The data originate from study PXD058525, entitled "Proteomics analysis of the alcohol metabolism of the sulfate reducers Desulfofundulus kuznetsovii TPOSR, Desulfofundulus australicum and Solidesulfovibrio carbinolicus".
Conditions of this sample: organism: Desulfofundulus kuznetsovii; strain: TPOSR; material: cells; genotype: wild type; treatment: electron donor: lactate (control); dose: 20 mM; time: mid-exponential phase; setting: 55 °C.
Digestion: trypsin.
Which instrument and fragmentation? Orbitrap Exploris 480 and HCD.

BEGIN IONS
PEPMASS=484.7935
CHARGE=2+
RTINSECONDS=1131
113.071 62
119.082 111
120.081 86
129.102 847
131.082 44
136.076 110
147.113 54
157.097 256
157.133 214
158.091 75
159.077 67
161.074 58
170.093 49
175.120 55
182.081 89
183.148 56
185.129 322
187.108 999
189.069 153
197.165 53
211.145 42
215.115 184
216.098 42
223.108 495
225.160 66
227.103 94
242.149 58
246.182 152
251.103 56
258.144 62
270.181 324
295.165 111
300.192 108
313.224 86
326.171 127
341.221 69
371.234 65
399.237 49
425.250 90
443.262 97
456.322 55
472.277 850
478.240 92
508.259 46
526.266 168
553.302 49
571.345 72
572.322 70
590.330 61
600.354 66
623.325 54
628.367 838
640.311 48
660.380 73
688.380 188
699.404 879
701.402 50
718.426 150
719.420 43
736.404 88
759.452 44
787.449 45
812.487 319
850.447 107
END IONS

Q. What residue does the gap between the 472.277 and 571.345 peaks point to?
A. For a gap of 99.068, the match is valine (V), with residue mass 99.068.

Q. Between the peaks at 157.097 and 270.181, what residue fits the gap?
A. Gap 113.084: leucine or isoleucine (L/I), residue mass 113.084.

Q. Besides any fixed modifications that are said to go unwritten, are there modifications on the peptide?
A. No, none.

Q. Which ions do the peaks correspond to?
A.
* 147.113 = y1+
* 246.182 = y2+
* 472.277 = y4+
* 571.345 = y5+
* 628.367 = y6+
* 699.404 = y7+
* 812.487 = y8+
* 157.097 = b2+
* 270.181 = b3+
* 341.221 = b4+
* 129.102 = a2+
* 313.224 = a4+
* 157.133 = internal LA-CO
* 185.129 = internal LA
* 227.103 = internal PE
* 242.149 = internal LAG
* 326.171 = internal VPE

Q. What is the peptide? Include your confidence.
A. GVLAGVPEVK 0.99

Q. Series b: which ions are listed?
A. b2, b3 and b4.

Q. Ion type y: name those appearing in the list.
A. y1, y2, y4, y5, y6, y7 and y8.

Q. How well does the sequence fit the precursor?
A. Referenced to the computed m/z of 484.7924, the error is +2.3 ppm.

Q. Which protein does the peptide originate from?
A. Nicotinate phosphoribosyltransferase (SAMN02745218_02750, A0A1M5D8X6, Desulfofundulus australicus), residues 69 to 78; number of other genes with the same peptide: 1.